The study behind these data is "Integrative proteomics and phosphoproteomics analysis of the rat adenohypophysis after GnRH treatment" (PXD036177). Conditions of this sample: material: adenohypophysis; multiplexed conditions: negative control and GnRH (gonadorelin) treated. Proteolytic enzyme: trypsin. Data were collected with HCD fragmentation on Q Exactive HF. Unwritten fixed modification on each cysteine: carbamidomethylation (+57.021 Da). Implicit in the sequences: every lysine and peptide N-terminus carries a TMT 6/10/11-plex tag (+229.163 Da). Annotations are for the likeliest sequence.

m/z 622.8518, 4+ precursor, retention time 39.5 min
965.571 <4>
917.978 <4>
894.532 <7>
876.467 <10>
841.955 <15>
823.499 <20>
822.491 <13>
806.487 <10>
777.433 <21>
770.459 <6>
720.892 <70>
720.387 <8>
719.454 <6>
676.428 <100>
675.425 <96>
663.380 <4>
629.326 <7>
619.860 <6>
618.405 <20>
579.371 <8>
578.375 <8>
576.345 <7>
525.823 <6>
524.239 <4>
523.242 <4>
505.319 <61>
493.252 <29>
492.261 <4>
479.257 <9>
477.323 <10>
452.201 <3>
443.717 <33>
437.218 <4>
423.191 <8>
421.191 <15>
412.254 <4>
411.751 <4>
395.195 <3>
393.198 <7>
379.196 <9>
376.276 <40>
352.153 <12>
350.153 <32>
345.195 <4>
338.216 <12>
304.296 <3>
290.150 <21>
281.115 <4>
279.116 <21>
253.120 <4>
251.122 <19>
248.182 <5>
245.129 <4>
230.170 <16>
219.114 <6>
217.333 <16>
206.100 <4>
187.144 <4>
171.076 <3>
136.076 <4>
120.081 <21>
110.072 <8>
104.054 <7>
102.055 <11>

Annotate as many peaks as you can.
376.276  y1 +K
505.319  y2 +E
618.405  y3 +L
719.454  y4 +T
806.487  y5 +S
525.823  b5^2
576.345  b6^2 +T
619.860  b7^2 +S
663.380  b8^2 +S
720.892  b9^2 +D
777.433  b10^2 +L
841.955  b11^2 +E
876.467  b12-18^2
423.191  int(FTSS)
102.055  E immonium
120.081  F immonium
230.170  cleaved tag

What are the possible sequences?
KTSQFTSSDLESTLEK [99%]

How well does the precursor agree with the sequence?
Error in ppm: +4.2 (calculated m/z 622.8492).

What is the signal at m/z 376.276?
Ion: y1. m/z: 376.276. Corresponds to the last residue (K), charge 1+.

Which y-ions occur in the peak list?
y1, y2, y3, y4 and y5.